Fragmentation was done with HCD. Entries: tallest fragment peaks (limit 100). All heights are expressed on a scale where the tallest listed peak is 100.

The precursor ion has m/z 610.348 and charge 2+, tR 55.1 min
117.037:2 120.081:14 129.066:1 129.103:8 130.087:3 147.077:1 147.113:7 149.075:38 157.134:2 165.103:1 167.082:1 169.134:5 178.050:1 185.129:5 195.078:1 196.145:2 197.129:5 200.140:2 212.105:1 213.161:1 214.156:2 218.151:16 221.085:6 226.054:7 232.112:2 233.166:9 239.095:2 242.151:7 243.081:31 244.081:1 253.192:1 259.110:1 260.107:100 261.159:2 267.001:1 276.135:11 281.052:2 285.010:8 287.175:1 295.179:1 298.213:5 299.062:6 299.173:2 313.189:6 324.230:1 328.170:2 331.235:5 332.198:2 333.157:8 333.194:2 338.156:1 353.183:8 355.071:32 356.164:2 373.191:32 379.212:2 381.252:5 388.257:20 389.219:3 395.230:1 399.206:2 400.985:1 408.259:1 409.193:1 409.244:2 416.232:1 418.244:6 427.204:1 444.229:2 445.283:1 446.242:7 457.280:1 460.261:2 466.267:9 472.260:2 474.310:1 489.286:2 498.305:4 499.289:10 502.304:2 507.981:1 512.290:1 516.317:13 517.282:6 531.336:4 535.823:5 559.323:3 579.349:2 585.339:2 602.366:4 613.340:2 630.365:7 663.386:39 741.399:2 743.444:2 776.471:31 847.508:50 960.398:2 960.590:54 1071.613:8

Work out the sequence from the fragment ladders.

The precursor at m/z 610.348 with charge 2+ has a neutral mass of 1218.681 Da.

The y series goes from the C-terminus, and its starting value is water plus a proton (19.018):
y1 147.113: +128.095 = K
y2 218.151: +71.038 = A
y3 331.235: +113.084 = L/I
y4 388.257: +57.022 = G
y5 516.317: +128.060 = Q
y6 663.386: +147.069 = F
y7 776.471: +113.085 = L/I
y8 847.508: +71.037 = A
y9 960.590: +113.082 = L/I
Step from the last y ion to MH+: 259.10 = possibly C(+57.02) + V, or M + Q

Beginning at a proton (1.007), read the b ions from the N-terminus:
b2 260.107: +259.100 = possibly C(+57.02) + V, or M + Q
b3 373.191: +113.084 = L/I
b4 444.229: +71.038 = A

That gives {259.100}LALFQGLAK; these steps do not settle the rest. L = Leu or Ile.

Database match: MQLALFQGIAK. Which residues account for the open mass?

Gap 259.100 -> MQ (259.099)
Total: 1218.679 Da calculated, 1218.681 Da from the precursor.

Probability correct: 99%
Peak identities: 147.11 y1; 218.15 y2; 331.24 y3; 388.26 y4; 516.32 y5; 663.39 y6; 332.20 y6++; 776.47 y7; 847.51 y8; 960.59 y9; 260.11 b2; 373.19 b3; 444.23 b4; 129.10 y1-H2O; 130.09 y1-NH3; 200.14 y2-H2O; 499.29 y5-NH3; 243.08 b2-NH3; 356.16 b3-NH3; 427.20 b4-NH3; 232.11 a2; 416.23 a4; 157.13 int(LA-CO); 185.13 int(LA); 214.16 int(QL-CO); 233.17 int(LF-CO); 242.15 int(QL); 261.16 int(LF); 276.14 int(FQ); 298.21 int(LAL); 299.17 int(QGI); 313.19 int(QLA); 333.16 int(FQG); 389.22 int(LFQ); 445.28 int(LALF); 446.24 int(LFQG); 120.08 imm(F)